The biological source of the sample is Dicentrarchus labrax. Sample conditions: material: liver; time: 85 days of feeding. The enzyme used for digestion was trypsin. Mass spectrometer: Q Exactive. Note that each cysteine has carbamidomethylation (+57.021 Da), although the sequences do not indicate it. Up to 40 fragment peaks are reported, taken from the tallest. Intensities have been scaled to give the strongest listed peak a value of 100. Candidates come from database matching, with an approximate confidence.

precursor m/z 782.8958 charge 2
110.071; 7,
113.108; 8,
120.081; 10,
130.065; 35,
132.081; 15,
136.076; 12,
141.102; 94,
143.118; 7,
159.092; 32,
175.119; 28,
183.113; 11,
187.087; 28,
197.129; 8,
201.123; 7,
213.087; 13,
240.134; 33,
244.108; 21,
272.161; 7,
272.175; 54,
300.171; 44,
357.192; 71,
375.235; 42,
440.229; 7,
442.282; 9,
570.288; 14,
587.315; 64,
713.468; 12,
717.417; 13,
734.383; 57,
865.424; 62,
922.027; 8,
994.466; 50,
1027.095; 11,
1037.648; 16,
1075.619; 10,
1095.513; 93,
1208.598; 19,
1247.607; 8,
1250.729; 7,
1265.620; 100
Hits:
  LWGLTEMFPDTVR | secure, 99%
Chemical formula: C72H109N17O20S; Mass error: +1.0 ppm; Matched intensity: 70%; Backbone bonds with an ion: 9 of 12; Organism: Dicentrarchus labrax; Measured neutral mass: 1563.777 Da; Order taken from the database: L1-W2, P9-D10, T11-V12
Ions assigned: Imm-F at 120.081; Imm-W at 159.092; y1 at 175.119; TV-H2O internal at 183.113; TV internal at 201.123; PD internal at 213.087; WG internal at 244.108; GLT internal at 272.161; a2 at 272.175; b2 at 300.171; b3 at 357.192; y3 at 375.235; y5-NH3 at 570.288; y5 at 587.315; y6 at 734.383; y7 at 865.424; y8 at 994.466; y9 at 1095.513; y10 at 1208.598; y11-H2O at 1247.607; y11 at 1265.620